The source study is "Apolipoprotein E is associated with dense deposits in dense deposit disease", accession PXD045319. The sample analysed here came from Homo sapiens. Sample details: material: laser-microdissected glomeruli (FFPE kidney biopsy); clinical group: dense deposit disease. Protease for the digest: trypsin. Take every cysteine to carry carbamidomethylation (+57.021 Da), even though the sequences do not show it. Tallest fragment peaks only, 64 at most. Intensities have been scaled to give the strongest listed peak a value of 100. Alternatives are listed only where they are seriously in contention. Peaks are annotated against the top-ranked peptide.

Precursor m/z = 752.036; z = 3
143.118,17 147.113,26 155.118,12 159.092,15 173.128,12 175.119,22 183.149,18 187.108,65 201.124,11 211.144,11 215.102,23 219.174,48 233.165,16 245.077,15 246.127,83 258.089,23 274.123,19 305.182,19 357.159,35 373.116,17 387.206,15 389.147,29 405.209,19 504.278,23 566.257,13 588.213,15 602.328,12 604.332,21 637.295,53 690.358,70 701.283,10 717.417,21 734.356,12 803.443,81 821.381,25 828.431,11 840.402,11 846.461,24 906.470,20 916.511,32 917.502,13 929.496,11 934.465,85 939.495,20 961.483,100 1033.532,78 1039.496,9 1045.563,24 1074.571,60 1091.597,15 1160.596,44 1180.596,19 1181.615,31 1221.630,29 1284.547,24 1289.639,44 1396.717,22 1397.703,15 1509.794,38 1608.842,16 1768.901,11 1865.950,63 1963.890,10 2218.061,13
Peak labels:
| m/z | ion |
|---|---|
| 147.113 | y1 |
| 939.495 | y7 |
| 1181.615 | y9 |
| 1396.717 | y11 |
| 1509.794 | y12 |
| 1608.842 | y13 |
| 1768.901 | y14 |
| 1865.950 | y15 |
| 274.123 | b2 |
| 389.147 | b3 |
| 690.358 | y11-NH3++ |
| 246.127 | a2 |
| 357.159 | internal PCV |
| 373.116 | internal DPC |
Putative IDs:
1. CLDPCVISQEIMEK(+14.02)YNIK - 70%
2. CLDPCVISQEIME(+14.02)KYNIK - 10%
3. another sequence or form - 20%
Same sequence; the site is what is uncertain.